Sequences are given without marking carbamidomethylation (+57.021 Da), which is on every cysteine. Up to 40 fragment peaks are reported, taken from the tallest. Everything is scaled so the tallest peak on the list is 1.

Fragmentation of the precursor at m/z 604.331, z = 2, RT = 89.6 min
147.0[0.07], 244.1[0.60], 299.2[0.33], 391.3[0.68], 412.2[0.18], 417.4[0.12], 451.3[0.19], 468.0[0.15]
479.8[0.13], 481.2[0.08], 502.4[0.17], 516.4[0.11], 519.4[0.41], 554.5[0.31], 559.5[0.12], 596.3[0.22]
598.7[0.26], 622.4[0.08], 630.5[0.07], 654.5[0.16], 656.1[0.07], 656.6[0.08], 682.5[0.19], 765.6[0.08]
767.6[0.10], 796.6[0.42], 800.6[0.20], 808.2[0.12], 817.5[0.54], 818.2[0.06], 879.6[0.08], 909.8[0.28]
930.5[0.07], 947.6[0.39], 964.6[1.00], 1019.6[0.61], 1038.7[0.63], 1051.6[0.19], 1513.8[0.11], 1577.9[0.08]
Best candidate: VAQLNQYFPK
Conf.: secure, 99%
Modified residues: none
Monoisotopic mass: 1206.6397 Da
Explained intensity: 61%
Bonds covered: 8 of 9
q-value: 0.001
From protein: Quinone interacting membrane bound oxidoreductase, subunit A (qmoA, A0A975GFN5)
Protein's organism: Desulfonema limicola
Interpreted peaks: 147.0 (y1) | 244.1 (y2) | 391.3 (y3) | 554.5 (y4) | 682.5 (y5) | 796.6 (y6) | 909.8 (y7) | 519.4 (y8(2+)) | 299.2 (b3) | 412.2 (b4) | 654.5 (b6) | 817.5 (b7) | 964.6 (b8) | 800.6 (b7-17) | 947.6 (b8-17) | 596.3 (p-17(2+))

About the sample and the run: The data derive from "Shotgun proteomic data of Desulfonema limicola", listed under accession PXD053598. Species: Desulfonema limicola str. Jadebusen. The sample: strain: Jadebusen; material: cells; extract: whole-cell urea/thiourea lysate, tryptic in-solution digest (shotgun). The digest was prepared with trypsin. The data come from Bruker Daltonics amaZon series. Fragment tolerance: 0.5 m/z.